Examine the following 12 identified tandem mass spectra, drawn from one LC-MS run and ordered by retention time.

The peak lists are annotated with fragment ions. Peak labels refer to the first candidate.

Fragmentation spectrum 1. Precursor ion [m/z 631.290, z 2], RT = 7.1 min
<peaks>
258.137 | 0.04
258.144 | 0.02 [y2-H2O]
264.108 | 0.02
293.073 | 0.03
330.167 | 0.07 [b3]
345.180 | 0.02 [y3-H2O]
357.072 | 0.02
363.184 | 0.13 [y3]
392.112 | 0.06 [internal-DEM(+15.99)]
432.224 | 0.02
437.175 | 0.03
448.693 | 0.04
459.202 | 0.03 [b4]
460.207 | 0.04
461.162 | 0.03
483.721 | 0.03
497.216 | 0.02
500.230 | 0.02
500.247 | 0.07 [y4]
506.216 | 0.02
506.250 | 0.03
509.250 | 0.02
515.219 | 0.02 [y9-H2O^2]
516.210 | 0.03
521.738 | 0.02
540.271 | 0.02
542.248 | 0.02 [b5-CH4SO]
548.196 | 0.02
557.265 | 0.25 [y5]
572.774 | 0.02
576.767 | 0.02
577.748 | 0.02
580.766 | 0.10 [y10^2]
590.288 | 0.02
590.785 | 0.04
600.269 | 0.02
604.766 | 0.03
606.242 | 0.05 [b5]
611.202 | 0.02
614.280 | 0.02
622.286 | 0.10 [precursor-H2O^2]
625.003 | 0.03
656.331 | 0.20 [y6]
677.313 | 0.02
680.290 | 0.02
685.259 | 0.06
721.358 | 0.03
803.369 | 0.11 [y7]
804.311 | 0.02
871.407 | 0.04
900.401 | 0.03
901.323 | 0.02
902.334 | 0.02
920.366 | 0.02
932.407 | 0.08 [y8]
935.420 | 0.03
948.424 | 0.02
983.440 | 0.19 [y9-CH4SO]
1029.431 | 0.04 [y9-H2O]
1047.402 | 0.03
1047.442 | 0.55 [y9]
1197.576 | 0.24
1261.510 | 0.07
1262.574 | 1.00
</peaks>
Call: TIDEM(+15.99)VGHSEK
How sure: 99%

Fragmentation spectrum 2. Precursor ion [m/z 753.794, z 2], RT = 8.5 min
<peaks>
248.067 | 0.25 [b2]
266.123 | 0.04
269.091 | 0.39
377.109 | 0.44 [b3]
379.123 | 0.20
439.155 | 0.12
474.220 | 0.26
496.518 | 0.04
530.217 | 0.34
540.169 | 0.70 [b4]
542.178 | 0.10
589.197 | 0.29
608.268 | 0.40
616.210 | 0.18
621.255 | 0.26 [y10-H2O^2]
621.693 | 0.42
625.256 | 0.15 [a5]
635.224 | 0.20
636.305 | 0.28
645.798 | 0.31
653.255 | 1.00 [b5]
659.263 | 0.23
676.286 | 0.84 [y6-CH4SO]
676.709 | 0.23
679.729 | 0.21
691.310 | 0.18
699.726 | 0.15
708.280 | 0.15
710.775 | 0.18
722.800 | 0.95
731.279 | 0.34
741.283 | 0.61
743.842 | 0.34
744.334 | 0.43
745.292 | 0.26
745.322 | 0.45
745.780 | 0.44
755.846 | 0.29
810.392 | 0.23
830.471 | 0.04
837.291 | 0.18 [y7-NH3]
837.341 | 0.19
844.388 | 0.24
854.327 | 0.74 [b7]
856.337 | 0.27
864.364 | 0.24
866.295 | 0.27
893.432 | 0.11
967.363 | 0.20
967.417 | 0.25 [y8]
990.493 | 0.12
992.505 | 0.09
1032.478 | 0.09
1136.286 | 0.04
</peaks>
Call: SC(+57.02)EYINSSDEM(+15.99)R
How sure: 90%

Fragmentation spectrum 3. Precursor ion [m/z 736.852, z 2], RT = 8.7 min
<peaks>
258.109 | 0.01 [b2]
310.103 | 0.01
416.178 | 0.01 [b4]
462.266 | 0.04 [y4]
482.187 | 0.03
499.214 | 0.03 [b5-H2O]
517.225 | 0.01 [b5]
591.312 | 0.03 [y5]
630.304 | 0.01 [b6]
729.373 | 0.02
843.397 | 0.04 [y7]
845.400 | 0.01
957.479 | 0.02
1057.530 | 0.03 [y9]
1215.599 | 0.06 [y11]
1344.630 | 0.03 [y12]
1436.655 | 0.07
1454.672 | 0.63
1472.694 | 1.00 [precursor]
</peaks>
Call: QESATLDHESISR
How sure: 90%

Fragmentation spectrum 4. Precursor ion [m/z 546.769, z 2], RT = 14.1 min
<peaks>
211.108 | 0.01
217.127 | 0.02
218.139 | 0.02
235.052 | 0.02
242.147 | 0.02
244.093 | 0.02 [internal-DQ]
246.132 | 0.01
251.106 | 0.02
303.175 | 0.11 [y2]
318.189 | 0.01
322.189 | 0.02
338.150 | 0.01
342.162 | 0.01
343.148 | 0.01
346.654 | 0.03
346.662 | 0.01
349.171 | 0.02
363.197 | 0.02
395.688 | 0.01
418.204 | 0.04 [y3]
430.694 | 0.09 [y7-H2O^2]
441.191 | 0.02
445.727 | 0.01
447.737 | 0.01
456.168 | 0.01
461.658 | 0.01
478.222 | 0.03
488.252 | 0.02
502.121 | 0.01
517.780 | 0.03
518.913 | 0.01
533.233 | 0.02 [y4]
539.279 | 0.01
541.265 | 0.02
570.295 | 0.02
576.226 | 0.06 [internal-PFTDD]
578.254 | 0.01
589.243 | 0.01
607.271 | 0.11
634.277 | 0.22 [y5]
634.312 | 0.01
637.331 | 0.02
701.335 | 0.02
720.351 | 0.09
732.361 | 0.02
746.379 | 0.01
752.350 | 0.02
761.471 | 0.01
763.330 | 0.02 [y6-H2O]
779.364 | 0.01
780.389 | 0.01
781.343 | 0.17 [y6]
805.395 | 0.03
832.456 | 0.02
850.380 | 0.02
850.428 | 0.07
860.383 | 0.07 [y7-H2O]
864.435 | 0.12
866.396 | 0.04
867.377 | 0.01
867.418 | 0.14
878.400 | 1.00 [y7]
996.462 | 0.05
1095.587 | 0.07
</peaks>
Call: TLPFTDDQR
How sure: 99%

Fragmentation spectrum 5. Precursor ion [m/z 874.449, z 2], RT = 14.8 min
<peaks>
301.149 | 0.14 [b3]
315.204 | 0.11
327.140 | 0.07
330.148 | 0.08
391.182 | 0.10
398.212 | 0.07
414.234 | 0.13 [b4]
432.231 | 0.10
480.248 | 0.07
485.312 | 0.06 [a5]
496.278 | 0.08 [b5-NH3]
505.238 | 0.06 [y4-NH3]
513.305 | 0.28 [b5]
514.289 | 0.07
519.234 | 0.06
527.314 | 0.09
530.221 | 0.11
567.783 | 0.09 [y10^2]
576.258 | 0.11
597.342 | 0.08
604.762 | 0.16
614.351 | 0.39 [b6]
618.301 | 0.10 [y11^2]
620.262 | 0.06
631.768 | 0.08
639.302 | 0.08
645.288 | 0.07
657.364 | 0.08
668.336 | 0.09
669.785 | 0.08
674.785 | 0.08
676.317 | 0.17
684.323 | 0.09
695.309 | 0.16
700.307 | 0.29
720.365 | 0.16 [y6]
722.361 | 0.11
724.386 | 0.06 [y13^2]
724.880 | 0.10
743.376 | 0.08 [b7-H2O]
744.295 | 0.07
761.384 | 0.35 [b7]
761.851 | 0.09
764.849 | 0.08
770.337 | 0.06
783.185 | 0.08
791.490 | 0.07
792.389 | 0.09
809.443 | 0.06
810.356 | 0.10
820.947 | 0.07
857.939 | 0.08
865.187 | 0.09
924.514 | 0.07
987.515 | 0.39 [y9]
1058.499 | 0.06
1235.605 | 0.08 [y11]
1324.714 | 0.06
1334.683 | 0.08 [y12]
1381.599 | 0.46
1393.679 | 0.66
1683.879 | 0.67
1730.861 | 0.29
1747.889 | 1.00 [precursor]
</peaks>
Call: SNVLVTM(+15.99)PVAPTM(+15.99)EVK
How sure: 90%

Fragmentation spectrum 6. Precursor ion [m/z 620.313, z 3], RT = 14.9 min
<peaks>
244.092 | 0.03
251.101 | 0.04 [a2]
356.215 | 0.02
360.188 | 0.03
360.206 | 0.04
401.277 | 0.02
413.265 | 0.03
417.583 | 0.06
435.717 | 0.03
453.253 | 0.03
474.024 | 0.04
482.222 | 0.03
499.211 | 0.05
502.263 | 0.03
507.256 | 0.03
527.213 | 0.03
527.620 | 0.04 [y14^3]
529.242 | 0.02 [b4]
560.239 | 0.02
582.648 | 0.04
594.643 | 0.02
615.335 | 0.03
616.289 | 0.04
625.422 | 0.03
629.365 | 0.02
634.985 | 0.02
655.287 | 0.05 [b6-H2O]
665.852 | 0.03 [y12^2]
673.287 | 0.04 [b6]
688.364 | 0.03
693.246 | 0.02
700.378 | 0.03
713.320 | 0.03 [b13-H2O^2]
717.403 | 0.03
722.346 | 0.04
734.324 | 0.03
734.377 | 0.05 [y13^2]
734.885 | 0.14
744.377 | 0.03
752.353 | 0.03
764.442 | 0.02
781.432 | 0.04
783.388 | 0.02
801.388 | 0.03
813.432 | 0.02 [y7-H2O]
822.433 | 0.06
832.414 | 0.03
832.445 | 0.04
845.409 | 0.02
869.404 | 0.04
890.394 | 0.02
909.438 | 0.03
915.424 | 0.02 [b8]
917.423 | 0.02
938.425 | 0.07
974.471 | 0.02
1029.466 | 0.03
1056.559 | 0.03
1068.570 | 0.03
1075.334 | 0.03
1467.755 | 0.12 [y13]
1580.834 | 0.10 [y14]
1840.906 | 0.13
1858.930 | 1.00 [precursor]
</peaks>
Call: DYIHSGLELDEGNRLK
How sure: 90%

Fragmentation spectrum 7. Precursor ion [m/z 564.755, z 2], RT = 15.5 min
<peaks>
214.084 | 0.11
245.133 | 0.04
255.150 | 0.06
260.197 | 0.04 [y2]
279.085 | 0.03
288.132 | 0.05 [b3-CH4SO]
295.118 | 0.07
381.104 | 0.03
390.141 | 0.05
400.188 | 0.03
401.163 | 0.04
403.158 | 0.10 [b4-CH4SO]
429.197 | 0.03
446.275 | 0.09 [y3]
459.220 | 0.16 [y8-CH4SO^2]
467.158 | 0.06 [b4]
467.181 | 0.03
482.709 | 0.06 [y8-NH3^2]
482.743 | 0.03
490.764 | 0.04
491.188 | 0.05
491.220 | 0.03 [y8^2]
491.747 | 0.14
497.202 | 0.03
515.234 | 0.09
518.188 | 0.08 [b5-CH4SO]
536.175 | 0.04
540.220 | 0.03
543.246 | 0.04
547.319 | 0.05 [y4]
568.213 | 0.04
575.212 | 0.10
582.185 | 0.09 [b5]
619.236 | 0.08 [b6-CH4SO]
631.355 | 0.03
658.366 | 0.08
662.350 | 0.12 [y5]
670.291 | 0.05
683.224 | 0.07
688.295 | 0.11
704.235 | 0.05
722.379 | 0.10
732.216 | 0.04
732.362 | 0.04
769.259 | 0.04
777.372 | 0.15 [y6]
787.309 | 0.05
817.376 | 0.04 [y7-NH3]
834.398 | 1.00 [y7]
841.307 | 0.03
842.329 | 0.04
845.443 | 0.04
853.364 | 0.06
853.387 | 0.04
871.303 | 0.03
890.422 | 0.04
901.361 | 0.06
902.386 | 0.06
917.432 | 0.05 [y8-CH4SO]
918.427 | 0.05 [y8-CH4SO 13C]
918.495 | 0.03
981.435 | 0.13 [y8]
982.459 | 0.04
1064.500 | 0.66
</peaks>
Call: FM(+15.99)GDDTWLK
How sure: 99%

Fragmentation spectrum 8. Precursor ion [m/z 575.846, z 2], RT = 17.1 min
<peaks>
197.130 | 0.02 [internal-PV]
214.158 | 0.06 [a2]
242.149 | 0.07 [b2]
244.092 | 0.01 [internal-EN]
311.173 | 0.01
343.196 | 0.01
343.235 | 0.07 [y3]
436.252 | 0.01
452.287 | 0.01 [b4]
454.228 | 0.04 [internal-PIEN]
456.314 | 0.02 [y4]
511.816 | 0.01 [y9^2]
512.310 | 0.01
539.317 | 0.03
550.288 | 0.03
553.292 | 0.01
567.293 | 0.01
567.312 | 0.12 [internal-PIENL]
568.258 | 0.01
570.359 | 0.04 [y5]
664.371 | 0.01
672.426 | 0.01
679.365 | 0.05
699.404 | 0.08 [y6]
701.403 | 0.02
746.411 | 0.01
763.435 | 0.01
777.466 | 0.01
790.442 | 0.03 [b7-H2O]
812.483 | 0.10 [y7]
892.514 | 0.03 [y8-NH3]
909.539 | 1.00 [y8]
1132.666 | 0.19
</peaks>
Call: QIPIENLPVK
How sure: 99%

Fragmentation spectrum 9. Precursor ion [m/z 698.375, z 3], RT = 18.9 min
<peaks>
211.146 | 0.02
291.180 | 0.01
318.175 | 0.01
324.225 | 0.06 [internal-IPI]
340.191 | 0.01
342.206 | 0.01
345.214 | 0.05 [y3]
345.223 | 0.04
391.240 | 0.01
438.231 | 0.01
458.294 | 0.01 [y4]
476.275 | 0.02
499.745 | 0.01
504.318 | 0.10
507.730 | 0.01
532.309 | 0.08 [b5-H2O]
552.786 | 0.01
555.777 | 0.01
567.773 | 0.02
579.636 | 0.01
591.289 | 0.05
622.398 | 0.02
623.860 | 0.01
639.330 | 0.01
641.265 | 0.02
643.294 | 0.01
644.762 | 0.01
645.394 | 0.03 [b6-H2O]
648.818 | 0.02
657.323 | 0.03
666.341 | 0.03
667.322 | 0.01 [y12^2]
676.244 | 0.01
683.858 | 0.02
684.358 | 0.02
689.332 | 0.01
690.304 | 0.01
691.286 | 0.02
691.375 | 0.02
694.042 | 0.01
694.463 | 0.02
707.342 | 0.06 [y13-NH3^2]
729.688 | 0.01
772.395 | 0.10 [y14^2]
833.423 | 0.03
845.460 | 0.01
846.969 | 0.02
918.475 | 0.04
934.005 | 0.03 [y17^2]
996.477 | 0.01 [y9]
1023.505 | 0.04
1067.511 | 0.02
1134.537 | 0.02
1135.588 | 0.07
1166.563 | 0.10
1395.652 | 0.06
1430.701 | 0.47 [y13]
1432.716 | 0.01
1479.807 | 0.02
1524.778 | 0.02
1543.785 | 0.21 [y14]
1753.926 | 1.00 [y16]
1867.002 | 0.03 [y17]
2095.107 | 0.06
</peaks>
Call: EPIPIIPTVHYNM(+15.99)GGIPTK
How sure: 99%

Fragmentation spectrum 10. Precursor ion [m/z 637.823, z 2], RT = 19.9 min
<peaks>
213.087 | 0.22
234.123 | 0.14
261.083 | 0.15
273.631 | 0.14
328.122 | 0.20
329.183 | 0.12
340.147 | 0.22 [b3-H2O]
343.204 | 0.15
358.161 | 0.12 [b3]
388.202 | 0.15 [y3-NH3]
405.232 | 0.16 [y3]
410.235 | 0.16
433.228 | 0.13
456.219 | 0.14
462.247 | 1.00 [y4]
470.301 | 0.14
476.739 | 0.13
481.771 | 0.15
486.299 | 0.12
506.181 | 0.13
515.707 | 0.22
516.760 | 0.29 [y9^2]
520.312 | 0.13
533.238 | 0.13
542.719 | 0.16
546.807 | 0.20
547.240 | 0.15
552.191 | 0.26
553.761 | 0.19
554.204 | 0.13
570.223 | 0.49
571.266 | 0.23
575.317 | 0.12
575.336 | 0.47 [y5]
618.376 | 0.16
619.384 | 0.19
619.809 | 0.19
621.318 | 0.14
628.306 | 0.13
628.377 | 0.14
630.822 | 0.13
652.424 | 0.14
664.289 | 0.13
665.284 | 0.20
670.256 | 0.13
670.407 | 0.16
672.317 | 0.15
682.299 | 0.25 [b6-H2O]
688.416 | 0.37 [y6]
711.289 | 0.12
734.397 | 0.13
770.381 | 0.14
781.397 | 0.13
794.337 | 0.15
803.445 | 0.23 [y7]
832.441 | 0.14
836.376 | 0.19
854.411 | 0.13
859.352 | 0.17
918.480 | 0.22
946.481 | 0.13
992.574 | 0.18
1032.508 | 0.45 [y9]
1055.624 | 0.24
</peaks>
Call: ELDNDILGVMR
How sure: 99%

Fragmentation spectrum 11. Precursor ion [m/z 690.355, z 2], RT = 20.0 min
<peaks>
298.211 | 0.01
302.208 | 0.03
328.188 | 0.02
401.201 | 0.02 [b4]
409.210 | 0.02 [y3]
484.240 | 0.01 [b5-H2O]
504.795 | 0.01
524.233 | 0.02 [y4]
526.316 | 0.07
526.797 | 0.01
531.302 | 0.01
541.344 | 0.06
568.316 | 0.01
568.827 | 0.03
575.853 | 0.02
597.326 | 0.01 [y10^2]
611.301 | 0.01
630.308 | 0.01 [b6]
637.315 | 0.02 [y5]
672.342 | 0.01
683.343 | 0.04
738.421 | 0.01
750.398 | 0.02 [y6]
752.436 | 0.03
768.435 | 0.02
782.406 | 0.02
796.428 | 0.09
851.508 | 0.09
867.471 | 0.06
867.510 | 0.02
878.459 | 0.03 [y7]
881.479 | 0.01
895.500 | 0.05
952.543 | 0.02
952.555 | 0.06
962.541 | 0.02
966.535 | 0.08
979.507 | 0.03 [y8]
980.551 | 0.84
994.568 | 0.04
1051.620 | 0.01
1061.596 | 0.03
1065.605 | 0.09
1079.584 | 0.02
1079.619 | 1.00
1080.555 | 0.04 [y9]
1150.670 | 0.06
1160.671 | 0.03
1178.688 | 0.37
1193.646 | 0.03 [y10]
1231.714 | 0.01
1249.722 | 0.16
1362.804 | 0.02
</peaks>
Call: DAITTQIIDFDK
How sure: 90%

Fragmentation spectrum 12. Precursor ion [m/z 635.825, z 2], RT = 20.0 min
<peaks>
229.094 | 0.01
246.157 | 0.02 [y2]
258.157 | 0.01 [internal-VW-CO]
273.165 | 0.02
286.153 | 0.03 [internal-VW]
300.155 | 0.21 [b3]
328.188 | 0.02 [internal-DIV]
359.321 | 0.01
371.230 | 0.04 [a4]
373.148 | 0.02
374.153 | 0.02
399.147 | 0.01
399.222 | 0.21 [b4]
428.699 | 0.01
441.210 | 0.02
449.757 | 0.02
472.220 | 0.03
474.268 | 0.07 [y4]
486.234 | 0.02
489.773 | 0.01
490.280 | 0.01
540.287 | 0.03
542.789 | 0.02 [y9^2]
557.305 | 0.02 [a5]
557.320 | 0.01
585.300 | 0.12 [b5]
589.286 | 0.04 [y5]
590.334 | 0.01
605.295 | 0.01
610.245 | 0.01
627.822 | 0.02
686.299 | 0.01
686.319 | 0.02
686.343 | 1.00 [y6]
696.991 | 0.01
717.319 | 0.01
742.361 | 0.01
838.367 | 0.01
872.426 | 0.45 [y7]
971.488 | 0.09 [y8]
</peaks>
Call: ADIVWPDLDAR
How sure: 99%

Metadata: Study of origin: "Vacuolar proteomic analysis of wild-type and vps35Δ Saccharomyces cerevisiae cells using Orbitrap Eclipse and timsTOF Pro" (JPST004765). Sampled organism(s): Saccharomyces cerevisiae. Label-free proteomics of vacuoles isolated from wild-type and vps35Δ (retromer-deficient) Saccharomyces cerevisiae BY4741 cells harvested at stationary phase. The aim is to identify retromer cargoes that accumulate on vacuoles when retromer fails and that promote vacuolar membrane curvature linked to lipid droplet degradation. Sample conditions: strain: BY4741; material: isolated vacuoles; genotype: wild type; time: stationary phase. The sample was digested using trypsin.